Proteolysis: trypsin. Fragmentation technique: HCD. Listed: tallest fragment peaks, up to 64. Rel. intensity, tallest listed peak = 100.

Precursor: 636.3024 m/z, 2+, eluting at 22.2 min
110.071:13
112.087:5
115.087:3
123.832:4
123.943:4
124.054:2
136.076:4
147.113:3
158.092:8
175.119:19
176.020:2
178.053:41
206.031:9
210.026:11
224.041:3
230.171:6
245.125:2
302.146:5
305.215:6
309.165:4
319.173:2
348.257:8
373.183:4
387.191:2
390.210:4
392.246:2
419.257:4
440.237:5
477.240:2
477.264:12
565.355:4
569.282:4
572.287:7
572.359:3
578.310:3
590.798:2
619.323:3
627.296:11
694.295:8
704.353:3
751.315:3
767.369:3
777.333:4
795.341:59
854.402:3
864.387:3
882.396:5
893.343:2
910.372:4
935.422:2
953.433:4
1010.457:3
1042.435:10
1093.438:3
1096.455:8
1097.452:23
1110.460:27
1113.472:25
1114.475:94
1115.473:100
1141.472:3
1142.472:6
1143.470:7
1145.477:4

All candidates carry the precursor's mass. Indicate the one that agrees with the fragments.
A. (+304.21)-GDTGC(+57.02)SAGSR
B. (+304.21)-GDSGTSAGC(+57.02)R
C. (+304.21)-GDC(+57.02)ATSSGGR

Choose A, (+304.21)-GDTGC(+57.02)SAGSR. b and y ions that find a matching peak: 12 for A, 4 for B and 4 for C.

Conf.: 99%
Fragment assignments: 112.087: imm R-NH3, 158.092: y1-NH3, 175.119: y1, 245.125: y2-NH3, 302.146: y3-NH3, 305.215: intact tag, 319.173: y3, 373.183: y4-NH3, 390.210: y4, 477.240: y5, 477.264: b2, 578.310: b3, 627.296: prec-H2O(2+), 694.295: y7, 777.333: y8-H2O, 795.341: y8, 854.402: a6, 864.387: b6-H2O, 882.396: b6, 893.343: y9-NH3, 910.372: y9, 935.422: b7-H2O, 953.433: b7, 1010.457: b8